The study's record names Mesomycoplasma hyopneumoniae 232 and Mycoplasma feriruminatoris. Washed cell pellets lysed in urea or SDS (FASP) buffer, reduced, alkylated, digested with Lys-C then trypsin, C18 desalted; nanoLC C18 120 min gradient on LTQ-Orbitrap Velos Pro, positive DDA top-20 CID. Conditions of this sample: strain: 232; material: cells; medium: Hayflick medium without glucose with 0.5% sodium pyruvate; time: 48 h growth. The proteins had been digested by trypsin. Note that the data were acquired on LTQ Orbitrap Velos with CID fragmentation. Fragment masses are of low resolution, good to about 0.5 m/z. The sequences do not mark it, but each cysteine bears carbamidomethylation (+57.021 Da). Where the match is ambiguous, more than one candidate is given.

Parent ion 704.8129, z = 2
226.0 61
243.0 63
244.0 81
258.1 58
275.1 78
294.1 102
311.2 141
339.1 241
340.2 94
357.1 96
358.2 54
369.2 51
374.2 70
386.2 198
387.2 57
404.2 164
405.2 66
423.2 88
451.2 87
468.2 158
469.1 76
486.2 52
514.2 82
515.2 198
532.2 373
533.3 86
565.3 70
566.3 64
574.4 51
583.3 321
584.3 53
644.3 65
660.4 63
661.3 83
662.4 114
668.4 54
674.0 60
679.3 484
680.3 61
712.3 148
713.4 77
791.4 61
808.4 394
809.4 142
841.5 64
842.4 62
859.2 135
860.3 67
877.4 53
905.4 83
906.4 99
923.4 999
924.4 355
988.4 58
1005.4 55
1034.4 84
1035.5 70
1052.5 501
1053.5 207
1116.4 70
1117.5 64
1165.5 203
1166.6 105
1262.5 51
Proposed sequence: ENLEDEFQEQK
Confidence: confident, 99%
Modified residues: none; Molecular formula: C59H89N15O25; Precursor error: -2.9 ppm; Bonds covered: 9 of 10; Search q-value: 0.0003; Source protein: Lipoprotein (mhp466, Q600I9); Organism: Mesomycoplasma hyopneumoniae; Precursor neutral mass: 1407.611 Da; Residues the ladder does not order: E1-N2
Labelled peaks: 226.0 b2-H2O | 244.0 b2 | 258.1 y2-NH3 | 275.1 y2 | 339.1 b3-H2O | 357.1 b3 | 386.2 y3-H2O | 404.2 y3 | 468.2 b4-H2O | 486.2 b4 | 514.2 y4-H2O | 515.2 y4-NH3 | 532.2 y4 | 533.3 y4 isotope | 583.3 y9²⁺ | 661.3 y5-H2O | 662.4 y5-NH3 | 679.3 y5 | 680.3 y5 isotope | 712.3 b6-H2O | 791.4 y6-NH3 | 808.4 y6 | 809.4 y6 isotope | 877.4 b7 | 905.4 y7-H2O | 906.4 y7-NH3 | 923.4 y7 | 924.4 y7 isotope | 988.4 b8-NH3 | 1005.4 b8 | 1034.4 y8-H2O | 1052.5 y8 | 1053.5 y8 isotope | 1116.4 b9-H2O | 1165.5 y9 | 1166.6 y9 isotope | 1262.5 b10